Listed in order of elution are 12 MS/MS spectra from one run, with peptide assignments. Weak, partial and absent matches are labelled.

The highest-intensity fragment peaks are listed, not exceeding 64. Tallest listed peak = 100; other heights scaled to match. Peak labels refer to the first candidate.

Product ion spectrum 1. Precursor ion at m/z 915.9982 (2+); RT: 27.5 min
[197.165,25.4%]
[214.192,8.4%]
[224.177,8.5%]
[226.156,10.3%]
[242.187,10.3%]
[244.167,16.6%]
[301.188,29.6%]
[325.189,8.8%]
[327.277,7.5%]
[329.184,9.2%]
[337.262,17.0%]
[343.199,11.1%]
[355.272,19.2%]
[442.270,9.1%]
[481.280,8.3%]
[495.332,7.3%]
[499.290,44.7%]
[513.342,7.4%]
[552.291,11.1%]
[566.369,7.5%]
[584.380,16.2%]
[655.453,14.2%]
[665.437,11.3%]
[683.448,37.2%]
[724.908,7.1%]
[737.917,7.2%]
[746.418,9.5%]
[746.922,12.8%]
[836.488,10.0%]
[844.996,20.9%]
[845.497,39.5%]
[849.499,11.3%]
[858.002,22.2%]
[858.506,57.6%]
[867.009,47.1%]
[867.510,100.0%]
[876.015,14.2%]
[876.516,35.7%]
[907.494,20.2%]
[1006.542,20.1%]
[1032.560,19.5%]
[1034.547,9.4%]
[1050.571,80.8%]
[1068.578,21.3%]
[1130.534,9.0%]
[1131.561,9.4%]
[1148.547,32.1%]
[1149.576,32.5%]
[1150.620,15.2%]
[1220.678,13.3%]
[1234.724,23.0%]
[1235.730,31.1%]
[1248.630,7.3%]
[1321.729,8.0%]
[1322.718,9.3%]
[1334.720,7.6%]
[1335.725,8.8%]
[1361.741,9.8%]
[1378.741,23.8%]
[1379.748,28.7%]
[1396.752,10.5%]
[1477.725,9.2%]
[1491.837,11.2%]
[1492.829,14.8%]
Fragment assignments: 214.192 -> a2, 224.177 -> b2-H2O, 226.156 -> y2-H2O, 242.187 -> b2, 244.167 -> y2, 301.188 -> y3, 325.189 -> int(VPQ), 327.277 -> a3, 329.184 -> int(GTAV), 337.262 -> b3-H2O, 343.199 -> int(IGTA), 355.272 -> b3, 481.280 -> y5-H2O, 495.332 -> b5-H2O, 499.290 -> y5, 513.342 -> b5, 566.369 -> b6-H2O, 584.380 -> b6, 655.453 -> a7, 665.437 -> b7-H2O, 683.448 -> b7, 746.418 -> y15-H3PO4^2, 746.922 -> y15-H3PO4^2 iso1, 867.009 -> parent-H3PO4^2, 907.494 -> parent-NH3^2, 1050.571 -> y10-H3PO4, 1130.534 -> y10-H2O, 1148.547 -> y10, 1220.678 -> y12-H3PO4, 1234.724 -> b12-H3PO4, 1235.730 -> b12-H3PO4 iso1, 1321.729 -> y13-H3PO4, 1378.741 -> y14-H3PO4, 1379.748 -> y14-H3PO4 iso1, 1491.837 -> y15-H3PO4, 1492.829 -> y15-H3PO4 iso1
Sequence: KLIGTAVPQRTS(ph)PTGPK
Posterior probability: 0.90
Lower-ranked matches: KLIGTAVPQRT(ph)SPTGPK, probability 0.05
Formula: C77H136N23O26P; Calculated monoisotopic mass: 1829.9764 Da; Precursor error: +2.9 ppm; Source protein: Microtubule-associated protein RP/EB family member 3 (Mapre3, Q6PER3); Protein positions: 151-167; Residues whose order the peaks leave open: K1-L2, G4-T5, P8-S12, P13-T14, P16-K17

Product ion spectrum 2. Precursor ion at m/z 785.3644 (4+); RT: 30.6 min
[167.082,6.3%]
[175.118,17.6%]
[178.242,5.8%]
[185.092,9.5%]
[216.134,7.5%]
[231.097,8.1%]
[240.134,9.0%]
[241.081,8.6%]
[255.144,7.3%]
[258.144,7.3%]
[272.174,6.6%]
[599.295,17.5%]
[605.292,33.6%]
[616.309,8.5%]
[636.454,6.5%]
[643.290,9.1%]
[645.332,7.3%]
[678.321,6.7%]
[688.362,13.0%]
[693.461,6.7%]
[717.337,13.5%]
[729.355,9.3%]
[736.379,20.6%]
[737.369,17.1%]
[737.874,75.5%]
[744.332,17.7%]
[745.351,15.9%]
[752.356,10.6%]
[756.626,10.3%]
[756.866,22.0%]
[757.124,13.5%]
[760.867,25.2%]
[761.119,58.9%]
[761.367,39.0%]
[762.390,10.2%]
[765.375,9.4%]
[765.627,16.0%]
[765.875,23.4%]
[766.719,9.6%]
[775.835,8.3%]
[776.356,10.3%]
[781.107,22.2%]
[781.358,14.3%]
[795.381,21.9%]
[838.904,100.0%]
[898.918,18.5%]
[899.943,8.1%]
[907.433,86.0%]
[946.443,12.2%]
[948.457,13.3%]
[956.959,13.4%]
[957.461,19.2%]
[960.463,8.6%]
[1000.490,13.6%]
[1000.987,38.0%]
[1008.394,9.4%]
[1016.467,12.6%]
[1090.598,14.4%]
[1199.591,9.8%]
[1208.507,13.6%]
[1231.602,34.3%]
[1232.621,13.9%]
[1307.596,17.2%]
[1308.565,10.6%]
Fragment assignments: 167.082 -> int(PS-H2O), 175.118 -> y1, 185.092 -> int(PS), 255.144 -> y2-NH3, 272.174 -> y2, 605.292 -> y16^3, 616.309 -> y11^2, 643.290 -> b7-H3PO4, 729.355 -> y13-NH3^2, 737.874 -> y13^2, 744.332 -> b8-H3PO4, 745.351 -> y6-NH3, 760.867 -> parent-H3PO4^4, 761.119 -> parent-H3PO4^4 iso1, 761.367 -> parent-H3PO4^4 iso2, 762.390 -> y6, 781.107 -> parent-NH3^4, 781.358 -> parent-NH3^4 iso1, 795.381 -> y14^2, 838.904 -> y15^2, 898.918 -> y16-NH3^2, 907.433 -> y16^2, 948.457 -> y17-NH3^2, 956.959 -> y17^2, 957.461 -> y17^2 iso1, 1000.490 -> y18^2, 1008.394 -> b10-H2O, 1199.591 -> y22^2, 1208.507 -> b12-H2O, 1231.602 -> y11, 1308.565 -> b13-NH3
Sequence: GS(ph)ESGRSTPSLSVHSDSRPPSSTYQQAPR
Posterior probability: 0.30
Lower-ranked matches: GSES(ph)GRSTPSLSVHSDSRPPSSTYQQAPR, probability 0.25; GSESGRS(ph)TPSLSVHSDSRPPSSTYQQAPR, probability 0.20; GSESGRST(ph)PSLSVHSDSRPPSSTYQQAPR, probability 0.10
Source protein: Actin-binding LIM protein 2 (Ablim2, Q8BL65); Protein positions: 391-419

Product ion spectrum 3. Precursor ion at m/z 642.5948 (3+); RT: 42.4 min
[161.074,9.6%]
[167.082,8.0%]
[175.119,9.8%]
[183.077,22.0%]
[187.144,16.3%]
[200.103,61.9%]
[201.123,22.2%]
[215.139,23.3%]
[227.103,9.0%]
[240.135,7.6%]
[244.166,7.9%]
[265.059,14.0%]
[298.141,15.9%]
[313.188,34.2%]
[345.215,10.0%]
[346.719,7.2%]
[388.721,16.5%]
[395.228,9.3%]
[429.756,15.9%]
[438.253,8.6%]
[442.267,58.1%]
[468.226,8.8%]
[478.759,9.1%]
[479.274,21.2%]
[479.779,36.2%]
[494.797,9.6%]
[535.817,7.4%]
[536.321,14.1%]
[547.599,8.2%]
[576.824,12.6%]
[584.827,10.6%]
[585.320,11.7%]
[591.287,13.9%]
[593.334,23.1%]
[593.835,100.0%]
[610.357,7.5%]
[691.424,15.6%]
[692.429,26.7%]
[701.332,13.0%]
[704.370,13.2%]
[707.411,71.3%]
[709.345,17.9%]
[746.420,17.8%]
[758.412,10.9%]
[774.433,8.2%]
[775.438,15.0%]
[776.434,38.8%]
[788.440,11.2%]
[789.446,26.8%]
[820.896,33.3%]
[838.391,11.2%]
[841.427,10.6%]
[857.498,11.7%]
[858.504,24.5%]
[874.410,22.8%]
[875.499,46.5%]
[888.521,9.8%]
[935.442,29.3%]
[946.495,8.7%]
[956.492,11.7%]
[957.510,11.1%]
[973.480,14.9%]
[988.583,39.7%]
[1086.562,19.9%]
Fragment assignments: 175.119 -> y1, 468.226 -> y7^2, 709.345 -> y5, 838.391 -> y6, 935.442 -> y7
Sequence: GQRSM(ox)DGY(ph)PEQFC(cam)VR
Posterior probability: 0.75
Lower-ranked matches: GQRS(ph)M(ox)DGYPEQFC(cam)VR, probability 0.10
Source protein: Leucine-rich repeat-containing protein 7 (Lrrc7, Q80TE7); Protein positions: 1389-1403

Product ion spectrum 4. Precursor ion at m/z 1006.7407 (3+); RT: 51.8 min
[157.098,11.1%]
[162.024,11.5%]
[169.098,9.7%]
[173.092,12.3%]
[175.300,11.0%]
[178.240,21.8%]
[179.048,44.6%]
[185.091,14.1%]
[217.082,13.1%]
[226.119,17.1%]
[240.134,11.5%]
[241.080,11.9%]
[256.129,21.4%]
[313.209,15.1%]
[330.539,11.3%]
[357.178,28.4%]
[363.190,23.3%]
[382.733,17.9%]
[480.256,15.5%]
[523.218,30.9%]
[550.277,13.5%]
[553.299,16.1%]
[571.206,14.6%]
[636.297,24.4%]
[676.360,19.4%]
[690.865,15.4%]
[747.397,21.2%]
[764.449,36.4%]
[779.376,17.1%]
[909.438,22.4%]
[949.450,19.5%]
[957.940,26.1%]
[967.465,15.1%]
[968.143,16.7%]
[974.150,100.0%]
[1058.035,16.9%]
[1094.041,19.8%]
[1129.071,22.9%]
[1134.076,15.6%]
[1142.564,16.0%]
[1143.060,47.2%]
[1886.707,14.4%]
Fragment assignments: 157.098 -> a2, 179.048 -> y1, 185.091 -> b2, 256.129 -> b3, 357.178 -> b4, 636.297 -> b7-NH3
Sequence: SPATPQAKPDGAAGMAAEEEEDEYS(ph)GGLC(cam)
Posterior probability: 0.45
Lower-ranked matches: SPATPQAKPDGAAGMAAEEEEDEY(ph)SGGLC(cam), probability 0.15; another sequence or form, probability 0.40

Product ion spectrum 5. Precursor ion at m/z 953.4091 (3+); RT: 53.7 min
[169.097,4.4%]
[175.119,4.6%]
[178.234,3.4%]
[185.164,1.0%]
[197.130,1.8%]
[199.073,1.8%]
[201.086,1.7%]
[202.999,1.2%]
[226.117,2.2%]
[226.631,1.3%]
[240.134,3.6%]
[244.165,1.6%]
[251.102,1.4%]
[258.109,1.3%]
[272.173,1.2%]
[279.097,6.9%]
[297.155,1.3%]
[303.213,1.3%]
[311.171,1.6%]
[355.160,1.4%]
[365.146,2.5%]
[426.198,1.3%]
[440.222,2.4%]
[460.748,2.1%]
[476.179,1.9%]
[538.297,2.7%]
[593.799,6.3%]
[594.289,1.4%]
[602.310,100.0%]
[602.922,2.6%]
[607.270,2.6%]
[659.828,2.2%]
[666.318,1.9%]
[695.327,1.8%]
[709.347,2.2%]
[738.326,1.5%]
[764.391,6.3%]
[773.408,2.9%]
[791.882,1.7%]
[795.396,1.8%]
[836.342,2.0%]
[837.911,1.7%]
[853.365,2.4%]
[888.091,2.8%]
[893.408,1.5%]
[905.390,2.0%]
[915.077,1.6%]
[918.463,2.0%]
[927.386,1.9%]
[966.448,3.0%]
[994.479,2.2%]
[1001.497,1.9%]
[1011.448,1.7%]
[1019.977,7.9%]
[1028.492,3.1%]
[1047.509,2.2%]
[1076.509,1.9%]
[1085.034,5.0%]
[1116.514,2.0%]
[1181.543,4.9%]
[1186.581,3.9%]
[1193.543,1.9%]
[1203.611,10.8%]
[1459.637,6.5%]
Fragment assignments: 175.119 -> y1, 251.102 -> a2, 279.097 -> b2, 440.222 -> int(PGER), 460.748 -> y7^2, 476.179 -> b4-H2O, 538.297 -> y4, 593.799 -> y10-NH3^2, 602.310 -> y10^2, 607.270 -> b5, 659.828 -> y11^2, 666.318 -> int(PGERPE), 709.347 -> y12^2, 764.391 -> y6, 773.408 -> y13^2, 837.911 -> y14^2, 1186.581 -> y10-NH3, 1203.611 -> y10
Sequence: YDSQLS(ph)S(ph)NEEKVDPGERPESYLR
Posterior probability: 0.75
Lower-ranked matches: YDS(ph)QLS(ph)SNEEKVDPGERPESYLR, probability 0.10; YDS(ph)QLSS(ph)NEEKVDPGERPESYLR, probability 0.10
Source protein: Zinc transporter ZIP6 (Slc39a6, Q8C145); Protein positions: 483-505

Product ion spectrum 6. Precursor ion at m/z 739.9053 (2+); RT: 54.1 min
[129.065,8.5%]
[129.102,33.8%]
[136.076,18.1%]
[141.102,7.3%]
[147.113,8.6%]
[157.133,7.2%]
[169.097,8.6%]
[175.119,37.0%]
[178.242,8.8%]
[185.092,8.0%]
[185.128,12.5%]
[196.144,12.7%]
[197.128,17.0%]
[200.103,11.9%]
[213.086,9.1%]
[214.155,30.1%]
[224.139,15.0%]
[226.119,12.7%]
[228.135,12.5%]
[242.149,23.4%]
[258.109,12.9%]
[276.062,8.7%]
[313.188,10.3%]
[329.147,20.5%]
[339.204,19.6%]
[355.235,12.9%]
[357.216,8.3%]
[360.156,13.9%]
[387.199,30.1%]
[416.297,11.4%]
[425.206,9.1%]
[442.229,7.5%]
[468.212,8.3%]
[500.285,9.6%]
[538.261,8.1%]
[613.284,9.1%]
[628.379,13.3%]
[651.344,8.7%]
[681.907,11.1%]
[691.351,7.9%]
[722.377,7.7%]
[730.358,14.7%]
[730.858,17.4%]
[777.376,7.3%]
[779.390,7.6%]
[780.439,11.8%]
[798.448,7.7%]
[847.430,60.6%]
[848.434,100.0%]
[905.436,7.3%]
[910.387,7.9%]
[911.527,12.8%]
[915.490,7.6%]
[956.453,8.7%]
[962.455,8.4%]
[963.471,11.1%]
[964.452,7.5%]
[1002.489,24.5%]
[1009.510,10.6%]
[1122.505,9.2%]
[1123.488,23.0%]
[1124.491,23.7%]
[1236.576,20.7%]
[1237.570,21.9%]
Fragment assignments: 129.102 -> y1-H2O, 147.113 -> y1, 157.133 -> a2, 185.128 -> b2, 339.204 -> b4-H2O, 357.216 -> b4, 416.297 -> y3, 628.379 -> y5, 777.376 -> y6-H2O, 798.448 -> y7-H3PO4, 911.527 -> y8-H3PO4, 1009.510 -> y8
Sequence: IAATILTS(ph)PDLRK
Posterior probability: 0.80
Lower-ranked matches: IAATILT(ph)SPDLRK, probability 0.10
Source protein: Aspartate aminotransferase, mitochondrial (Got2, P05202); Protein positions: 326-338
Probable second peptide in the scan: QLIC(cam)DPSYIPDR/2 at m/z 738.86, with 175.119 -> y1, 242.149 -> b2, 355.235 -> b3, 387.199 -> y3, 500.285 -> y4, 847.430 -> y7, 962.455 -> y8

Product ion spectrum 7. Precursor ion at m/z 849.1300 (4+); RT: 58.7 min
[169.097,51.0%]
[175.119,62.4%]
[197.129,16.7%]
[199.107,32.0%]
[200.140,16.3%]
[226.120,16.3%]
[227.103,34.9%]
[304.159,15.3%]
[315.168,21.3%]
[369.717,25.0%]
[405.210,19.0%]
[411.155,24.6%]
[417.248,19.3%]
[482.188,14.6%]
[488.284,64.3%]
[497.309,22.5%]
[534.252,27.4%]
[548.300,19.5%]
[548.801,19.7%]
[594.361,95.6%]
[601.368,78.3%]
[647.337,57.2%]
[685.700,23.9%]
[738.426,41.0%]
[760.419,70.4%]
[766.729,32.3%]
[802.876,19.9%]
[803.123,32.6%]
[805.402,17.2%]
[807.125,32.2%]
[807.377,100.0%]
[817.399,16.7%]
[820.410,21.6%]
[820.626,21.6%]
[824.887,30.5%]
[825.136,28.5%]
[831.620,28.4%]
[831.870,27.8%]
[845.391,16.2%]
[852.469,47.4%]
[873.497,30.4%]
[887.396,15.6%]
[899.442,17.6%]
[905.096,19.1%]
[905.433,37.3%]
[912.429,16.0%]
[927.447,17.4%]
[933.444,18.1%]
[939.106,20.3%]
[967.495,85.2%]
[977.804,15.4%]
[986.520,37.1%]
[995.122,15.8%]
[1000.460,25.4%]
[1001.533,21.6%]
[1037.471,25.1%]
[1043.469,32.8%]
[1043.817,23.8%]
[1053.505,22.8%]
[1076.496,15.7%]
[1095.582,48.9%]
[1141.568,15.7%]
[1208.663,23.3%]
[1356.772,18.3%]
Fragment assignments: 169.097 -> b2, 175.119 -> y1, 304.159 -> y2, 369.717 -> y6^2, 417.248 -> y3, 482.188 -> b5-H3PO4, 488.284 -> y4, 548.300 -> y9^2, 548.801 -> y9^2 iso1, 601.368 -> y5, 738.426 -> y6, 852.469 -> y7, 905.096 -> y23^3, 905.433 -> y23^3 iso1, 967.495 -> y8, 1095.582 -> y9, 1208.663 -> y10
Sequence: APES(ph)DTGDEDQDQERDAVFLKDNHLAIER
Posterior probability: 0.70
Lower-ranked matches: APESDT(ph)GDEDQDQERDAVFLKDNHLAIER, probability 0.15
Source protein: Erythrocyte membrane protein band 4.1 like 1 (Epb41l1, E9PV14); Protein positions: 1252-1280

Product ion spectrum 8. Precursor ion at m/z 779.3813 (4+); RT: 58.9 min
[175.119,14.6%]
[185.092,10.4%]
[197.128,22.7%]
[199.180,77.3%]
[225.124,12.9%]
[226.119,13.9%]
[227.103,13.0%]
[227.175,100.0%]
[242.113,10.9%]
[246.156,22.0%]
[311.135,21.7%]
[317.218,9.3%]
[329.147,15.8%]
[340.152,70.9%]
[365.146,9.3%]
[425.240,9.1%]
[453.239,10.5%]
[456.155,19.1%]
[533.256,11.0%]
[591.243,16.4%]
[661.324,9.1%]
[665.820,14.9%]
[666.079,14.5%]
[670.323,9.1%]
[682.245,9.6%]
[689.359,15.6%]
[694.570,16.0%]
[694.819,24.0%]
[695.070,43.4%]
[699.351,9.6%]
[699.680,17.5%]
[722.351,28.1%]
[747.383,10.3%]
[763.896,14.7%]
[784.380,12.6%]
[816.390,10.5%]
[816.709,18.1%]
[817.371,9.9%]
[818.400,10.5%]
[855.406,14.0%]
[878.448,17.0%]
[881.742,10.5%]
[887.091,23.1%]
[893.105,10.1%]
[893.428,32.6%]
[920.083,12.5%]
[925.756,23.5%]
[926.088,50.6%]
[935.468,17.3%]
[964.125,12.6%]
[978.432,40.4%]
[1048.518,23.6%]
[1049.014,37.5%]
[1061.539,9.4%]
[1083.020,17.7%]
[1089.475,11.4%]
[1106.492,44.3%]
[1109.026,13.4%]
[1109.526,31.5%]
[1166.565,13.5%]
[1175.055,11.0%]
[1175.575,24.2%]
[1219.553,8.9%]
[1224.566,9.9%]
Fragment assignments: 199.180 -> a2, 227.175 -> b2, 242.113 -> int(PGS), 317.218 -> y3, 329.147 -> int(PGSS), 694.570 -> y26^4, 694.819 -> y26^4 iso1, 695.070 -> y26^4 iso2, 699.351 -> y19^3, 699.680 -> y19^3 iso1, 763.896 -> y14^2, 925.756 -> y26^3, 926.088 -> y26^3 iso1, 935.468 -> y17^2, 1048.518 -> y19^2, 1049.014 -> y19^2 iso1, 1083.020 -> y20-H3PO4^2
Sequence: LLLPGSSPSS(ph)PEDEVKDREGEVTASHGLK
Posterior probability: 0.70
Lower-ranked matches: LLLPGSS(ph)PSSPEDEVKDREGEVTASHGLK, probability 0.10; another sequence or form, probability 0.20

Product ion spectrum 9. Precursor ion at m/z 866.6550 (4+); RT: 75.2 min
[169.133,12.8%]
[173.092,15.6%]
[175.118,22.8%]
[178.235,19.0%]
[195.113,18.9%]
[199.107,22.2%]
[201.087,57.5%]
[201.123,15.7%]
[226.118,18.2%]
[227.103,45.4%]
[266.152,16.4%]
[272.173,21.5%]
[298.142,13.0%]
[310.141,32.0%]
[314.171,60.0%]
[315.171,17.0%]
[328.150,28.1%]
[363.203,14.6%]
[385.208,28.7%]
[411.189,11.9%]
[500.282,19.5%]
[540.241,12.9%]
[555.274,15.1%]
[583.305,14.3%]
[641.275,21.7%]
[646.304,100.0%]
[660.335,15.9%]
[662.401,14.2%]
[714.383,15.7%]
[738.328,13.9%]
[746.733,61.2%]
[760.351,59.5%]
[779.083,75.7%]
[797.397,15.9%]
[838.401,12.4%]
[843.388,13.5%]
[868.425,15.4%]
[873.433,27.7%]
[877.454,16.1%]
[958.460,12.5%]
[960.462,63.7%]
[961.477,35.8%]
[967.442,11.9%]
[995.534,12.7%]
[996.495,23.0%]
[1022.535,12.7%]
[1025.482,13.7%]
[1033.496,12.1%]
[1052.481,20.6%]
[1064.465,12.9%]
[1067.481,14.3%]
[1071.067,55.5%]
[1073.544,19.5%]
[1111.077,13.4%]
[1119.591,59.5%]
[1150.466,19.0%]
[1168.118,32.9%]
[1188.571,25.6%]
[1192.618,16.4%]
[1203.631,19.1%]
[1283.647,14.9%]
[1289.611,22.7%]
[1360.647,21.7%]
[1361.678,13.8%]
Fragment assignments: 173.092 -> a2, 201.087 -> b2, 298.142 -> int(APE), 310.141 -> int(PET-H2O), 314.171 -> b3, 328.150 -> int(PET), 385.208 -> b4, 555.274 -> int(PETVQ), 646.304 -> y6, 760.351 -> y7, 873.433 -> y8, 960.462 -> y9, 1025.482 -> b10-H3PO4, 1073.544 -> y10, 1188.571 -> y11, 1289.611 -> y12, 1360.647 -> y13
Sequence: AELAPETTET(ph)PVETPETVQATDLSLNPEEGSK
Posterior probability: 0.40
Lower-ranked matches: AELAPETTETPVET(ph)PETVQATDLSLNPEEGSK, probability 0.20; AELAPETT(ph)ETPVETPETVQATDLSLNPEEGSK, probability 0.10; AELAPET(ph)TETPVETPETVQATDLSLNPEEGSK, probability 0.10; another sequence or form, probability 0.20
Source protein: Proline-rich transmembrane protein 2 (Prrt2, E9PUL5); Protein positions: 65-96

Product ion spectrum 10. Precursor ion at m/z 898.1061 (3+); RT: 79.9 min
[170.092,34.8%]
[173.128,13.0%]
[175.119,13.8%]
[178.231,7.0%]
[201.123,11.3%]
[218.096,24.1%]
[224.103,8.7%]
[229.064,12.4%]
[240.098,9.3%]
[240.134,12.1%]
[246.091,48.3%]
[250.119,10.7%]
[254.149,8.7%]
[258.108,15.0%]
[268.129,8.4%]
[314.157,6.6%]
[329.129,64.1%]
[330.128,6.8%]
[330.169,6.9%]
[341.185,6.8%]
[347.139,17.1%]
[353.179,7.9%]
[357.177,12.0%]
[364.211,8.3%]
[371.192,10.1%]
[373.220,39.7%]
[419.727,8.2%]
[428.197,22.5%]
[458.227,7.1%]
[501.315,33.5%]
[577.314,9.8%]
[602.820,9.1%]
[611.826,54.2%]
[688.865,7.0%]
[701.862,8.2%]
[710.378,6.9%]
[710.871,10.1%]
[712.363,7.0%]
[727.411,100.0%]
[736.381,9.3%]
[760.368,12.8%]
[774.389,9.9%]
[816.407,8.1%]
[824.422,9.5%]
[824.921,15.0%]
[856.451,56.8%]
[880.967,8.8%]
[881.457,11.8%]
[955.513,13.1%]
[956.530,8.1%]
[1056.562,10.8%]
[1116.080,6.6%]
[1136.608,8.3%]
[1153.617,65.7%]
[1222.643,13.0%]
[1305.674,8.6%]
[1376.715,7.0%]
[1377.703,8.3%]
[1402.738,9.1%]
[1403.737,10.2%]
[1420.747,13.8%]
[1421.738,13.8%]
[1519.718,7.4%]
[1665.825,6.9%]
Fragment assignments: 173.128 -> int(TV-CO), 175.119 -> y1, 201.123 -> int(TV), 218.096 -> a2, 229.064 -> b2-NH3, 240.098 -> int(EQ-H2O), 246.091 -> b2, 258.108 -> int(EQ), 329.129 -> b3-H2O, 347.139 -> b3, 353.179 -> int(EQL-H2O), 357.177 -> int(VEQ), 364.211 -> y6^2, 371.192 -> int(EQL), 373.220 -> y3, 419.727 -> y7-H2O^2, 428.197 -> b4-H2O, 458.227 -> int(TVEQ), 501.315 -> y4, 577.314 -> y10^2, 611.826 -> y11-H3PO4^2, 710.378 -> y6-NH3, 710.871 -> y13-H3PO4^2, 727.411 -> y6, 816.407 -> y22^3, 856.451 -> y7, 955.513 -> y8, 1056.562 -> y9, 1136.608 -> y10-NH3, 1153.617 -> y10, 1222.643 -> y11-H3PO4, 1420.747 -> y13-H3PO4, 1665.825 -> y16-H3PO4
Sequence: NMTVEQLLTGSPTS(ph)PTVEPEKPTR
Posterior probability: 0.98
Formula: C111H187N30O43PS; Calculated monoisotopic mass: 2691.2827 Da; Precursor error: +5.1 ppm; Source protein: (E3-independent) E2 ubiquitin-conjugating enzyme UBE2O (Ube2o, Q6ZPJ3); Protein positions: 823-846; Residues whose order the peaks leave open: N1-M2, V4-S14, P19-E20, P22-T23

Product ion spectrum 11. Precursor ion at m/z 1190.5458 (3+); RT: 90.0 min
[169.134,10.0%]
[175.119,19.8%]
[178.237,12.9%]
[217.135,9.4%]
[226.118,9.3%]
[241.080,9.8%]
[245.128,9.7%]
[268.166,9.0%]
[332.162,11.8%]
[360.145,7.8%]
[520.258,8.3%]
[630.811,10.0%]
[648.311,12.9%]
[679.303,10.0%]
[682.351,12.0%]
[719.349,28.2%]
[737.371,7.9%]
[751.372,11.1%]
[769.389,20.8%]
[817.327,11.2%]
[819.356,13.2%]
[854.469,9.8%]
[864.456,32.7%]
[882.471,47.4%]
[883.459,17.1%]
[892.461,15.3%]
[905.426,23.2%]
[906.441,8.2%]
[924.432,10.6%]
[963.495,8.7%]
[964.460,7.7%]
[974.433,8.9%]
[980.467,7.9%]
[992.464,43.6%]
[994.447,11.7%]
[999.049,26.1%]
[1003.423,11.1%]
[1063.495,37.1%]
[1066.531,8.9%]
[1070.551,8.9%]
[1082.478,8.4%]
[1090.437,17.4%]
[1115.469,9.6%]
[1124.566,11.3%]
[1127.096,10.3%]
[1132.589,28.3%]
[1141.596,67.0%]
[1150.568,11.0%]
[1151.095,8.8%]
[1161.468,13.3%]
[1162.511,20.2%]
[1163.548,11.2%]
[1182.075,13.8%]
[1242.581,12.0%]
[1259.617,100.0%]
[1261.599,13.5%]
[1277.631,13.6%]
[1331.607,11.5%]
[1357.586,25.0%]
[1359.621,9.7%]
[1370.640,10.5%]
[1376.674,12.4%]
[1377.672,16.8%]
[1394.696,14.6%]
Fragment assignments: 175.119 -> y1, 217.135 -> int(PF-CO), 226.118 -> y3^2, 245.128 -> int(PF), 268.166 -> int(PVA), 332.162 -> int(SPF), 520.258 -> y4-H3PO4, 648.311 -> y5-H3PO4, 679.303 -> y11^2, 682.351 -> b7, 719.349 -> y6-H3PO4, 737.371 -> b16-H2O^2, 751.372 -> b8-H2O, 769.389 -> b8, 817.327 -> y6, 854.469 -> a9, 864.456 -> b9-H2O, 882.471 -> b9, 905.426 -> y7-H3PO4, 992.464 -> y8-H3PO4, 1003.423 -> y7, 1063.495 -> y9-H3PO4, 1090.437 -> y8, 1161.468 -> y9, 1259.617 -> y11-H3PO4, 1357.586 -> y11, 1376.674 -> b15-H2O, 1377.672 -> b15-H2O iso1, 1394.696 -> b15
Sequence: GSSLSIHSLPSGPSSPFSTEEQPVASWAQS(ph)FER
Posterior probability: 0.90
Formula: C153H230N41O56P; Calculated monoisotopic mass: 3568.6148 Da; Precursor error: +0.2 ppm; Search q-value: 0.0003; Source protein: Regulator of G-protein signaling 14 (Rgs14, P97492); Protein positions: 38-70; Residues whose order the peaks leave open: G1-H7, P10-S15, P16-Q22, P23-V24, A28-S30, F31-E32

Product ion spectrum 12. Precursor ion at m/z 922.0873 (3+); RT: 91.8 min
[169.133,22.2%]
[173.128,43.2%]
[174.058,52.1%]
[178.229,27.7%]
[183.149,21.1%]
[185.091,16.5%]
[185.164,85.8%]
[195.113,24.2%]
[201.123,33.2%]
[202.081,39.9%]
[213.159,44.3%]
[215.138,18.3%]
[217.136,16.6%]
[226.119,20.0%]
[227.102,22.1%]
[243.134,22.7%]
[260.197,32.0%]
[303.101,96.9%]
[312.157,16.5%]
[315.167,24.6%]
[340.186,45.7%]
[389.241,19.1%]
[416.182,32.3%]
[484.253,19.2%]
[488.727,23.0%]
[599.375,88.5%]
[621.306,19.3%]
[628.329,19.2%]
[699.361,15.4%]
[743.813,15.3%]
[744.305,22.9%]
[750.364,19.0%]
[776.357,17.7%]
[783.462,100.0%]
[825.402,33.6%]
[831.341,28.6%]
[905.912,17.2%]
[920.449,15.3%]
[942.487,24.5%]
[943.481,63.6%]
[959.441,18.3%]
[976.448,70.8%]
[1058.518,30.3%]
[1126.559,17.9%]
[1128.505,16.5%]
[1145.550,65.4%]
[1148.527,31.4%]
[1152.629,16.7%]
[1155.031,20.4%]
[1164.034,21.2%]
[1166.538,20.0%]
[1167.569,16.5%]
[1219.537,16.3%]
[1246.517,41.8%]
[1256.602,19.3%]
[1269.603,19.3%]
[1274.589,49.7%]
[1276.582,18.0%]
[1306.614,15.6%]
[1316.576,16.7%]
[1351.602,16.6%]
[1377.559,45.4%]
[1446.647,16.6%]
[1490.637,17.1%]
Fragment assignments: 173.128 -> int(LS-CO), 174.058 -> b1, 185.091 -> int(SP), 195.113 -> int(PP), 201.123 -> int(LS), 215.138 -> int(EL-CO), 227.102 -> int(PE), 243.134 -> int(EL), 260.197 -> y2, 303.101 -> b2, 340.186 -> int(PLE), 389.241 -> y3, 416.182 -> b3, 599.375 -> y5, 744.305 -> int(PRS(ph)PPE), 783.462 -> y7, 943.481 -> y8, 1058.518 -> y9, 1145.550 -> y10, 1148.527 -> b10-H3PO4, 1246.517 -> b10, 1274.589 -> y11, 1377.559 -> b11, 1490.637 -> b12
Sequence: (ac)-MELSPRS(ph)PPEMLESDC(cam)PSPLELK
Posterior probability: 0.60
Lower-ranked matches: (ac)-MELS(ph)PRSPPEMLESDC(cam)PSPLELK, probability 0.35
Source protein: Dual specificity calcium/calmodulin-dependent 3',5'-cyclic nucleotide phosphodiesterase 1B (Pde1b, Q01065); Protein positions: 1-23

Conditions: The biological source of the sample is Mus musculus. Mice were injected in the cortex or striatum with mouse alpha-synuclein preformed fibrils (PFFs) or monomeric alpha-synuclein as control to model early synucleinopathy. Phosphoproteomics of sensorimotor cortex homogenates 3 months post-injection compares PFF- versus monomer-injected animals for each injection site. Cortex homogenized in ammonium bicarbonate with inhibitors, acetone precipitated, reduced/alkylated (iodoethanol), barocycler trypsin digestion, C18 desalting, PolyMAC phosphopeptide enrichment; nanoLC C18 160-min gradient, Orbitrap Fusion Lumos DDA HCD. Conditions of this sample: strain: C57; material: sensorimotor cortex homogenate; treatment: monomeric alpha-synuclein (control); time: 3 months post-injection; extract: phosphopeptide enrichment (PolyMAC). Digestion protease: trypsin. The spectra come from Orbitrap Fusion Lumos, and fragmentation was by HCD.